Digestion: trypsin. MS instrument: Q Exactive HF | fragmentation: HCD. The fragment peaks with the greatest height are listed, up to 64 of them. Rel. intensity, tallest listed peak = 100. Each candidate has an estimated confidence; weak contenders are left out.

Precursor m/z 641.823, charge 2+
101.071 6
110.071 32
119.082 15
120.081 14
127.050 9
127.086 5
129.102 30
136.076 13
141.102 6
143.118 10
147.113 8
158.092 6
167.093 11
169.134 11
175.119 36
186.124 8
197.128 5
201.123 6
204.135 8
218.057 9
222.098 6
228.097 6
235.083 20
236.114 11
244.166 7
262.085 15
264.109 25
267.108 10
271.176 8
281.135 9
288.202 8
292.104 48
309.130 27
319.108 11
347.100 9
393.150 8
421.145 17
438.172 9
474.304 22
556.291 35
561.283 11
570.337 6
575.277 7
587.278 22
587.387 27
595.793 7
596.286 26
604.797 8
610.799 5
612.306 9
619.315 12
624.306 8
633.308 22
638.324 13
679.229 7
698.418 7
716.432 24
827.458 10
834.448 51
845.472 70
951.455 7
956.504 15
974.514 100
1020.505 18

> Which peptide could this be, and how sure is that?
[Carbamidomethyl]-NHEEEISVLR (confidence 0.85) or something else (confidence 0.15)

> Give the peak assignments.
y8 = 974.51 | y7 = 845.47 | b2-NH3 = 292.10 | y1 = 175.12 | y9^2 = 556.29 | immonium H = 110.07 | b2 = 309.13 | y5 = 587.39 | y6 = 716.43 | parent-NH3^2 = 633.31 | y4 = 474.30 | b3-NH3 = 421.15 | y8-H2O = 956.50 | int(HE) = 267.11 | y7-H2O = 827.46 | a2 = 281.14 | b3 = 438.17 | y2-NH3 = 271.18 | y2 = 288.20 | b5-NH3 = 679.23 | y6-H2O = 698.42 | y1-NH3 = 158.09 | int(IS) = 201.12

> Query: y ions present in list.
y1, y2, y4, y5, y6, y7, y8 and y9.

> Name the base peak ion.
At m/z 974.514: y8, corresponding to the last 8 residues (EEEISVLR), charge 1+.

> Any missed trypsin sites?
Zero.

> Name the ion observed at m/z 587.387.
m/z: 587.387 | Ion: y5 | Description: the last 5 residues (ISVLR), charge 1+